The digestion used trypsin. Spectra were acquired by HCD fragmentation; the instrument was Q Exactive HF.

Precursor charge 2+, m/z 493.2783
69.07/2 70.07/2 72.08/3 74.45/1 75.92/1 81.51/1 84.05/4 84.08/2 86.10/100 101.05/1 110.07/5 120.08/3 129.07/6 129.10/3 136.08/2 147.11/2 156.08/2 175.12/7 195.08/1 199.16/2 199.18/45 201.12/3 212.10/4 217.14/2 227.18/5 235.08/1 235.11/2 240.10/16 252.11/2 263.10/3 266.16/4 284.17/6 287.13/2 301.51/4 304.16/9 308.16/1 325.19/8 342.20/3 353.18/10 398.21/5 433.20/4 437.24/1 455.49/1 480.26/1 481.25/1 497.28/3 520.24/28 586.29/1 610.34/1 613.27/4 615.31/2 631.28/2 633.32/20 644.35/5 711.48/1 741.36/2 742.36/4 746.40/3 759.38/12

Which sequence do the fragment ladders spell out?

In neutral form, the 2+ precursor at m/z 493.2783 has a mass of 984.542 Da.

y series, reading in from the C-terminus, initial value water plus a proton (19.018):
y1 147.11: +128.09 = K
y2 284.17: +137.06 = H
y3 398.21: +114.04 = N
y4 497.28: +99.07 = V
y5 644.35: +147.07 = F
y6 759.38: +115.03 = D
MH+ exceeds the last y ion by 226.17, corresponding to maybe L/I + L/I

We read the b series from the N-terminus, starting from a proton (1.007):
b2 227.18: +226.17 = maybe L/I + L/I
b3 342.20: +115.02 = D

What the steps support is [gap 226.17]DFVNHK; they leave the rest open.

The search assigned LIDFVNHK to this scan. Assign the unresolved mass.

226.17 Da is LI, whose residues add up to 226.168.
The whole peptide comes to 984.539 Da, against 984.542 measured.

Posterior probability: 99%
Annotated peaks:
m/z 86.10: L/I immonium
m/z 199.18: a2+
m/z 759.38: y6+
m/z 284.17: y2+
m/z 227.18: b2+
m/z 398.21: y3+
m/z 110.07: H immonium
m/z 644.35: y5+
m/z 266.16: y2-H2O+
m/z 742.36: y6-NH3+
m/z 120.08: F immonium
m/z 263.10: int(DF)
m/z 72.08: V immonium
m/z 129.10: y1-H2O+
m/z 497.28: y4+
m/z 342.20: b3+
m/z 147.11: y1+
m/z 84.08: K-NH3 immonium
m/z 252.11: int(NH)
m/z 741.36: y6-H2O+
m/z 235.11: int(DF-CO)
m/z 480.26: y4-NH3+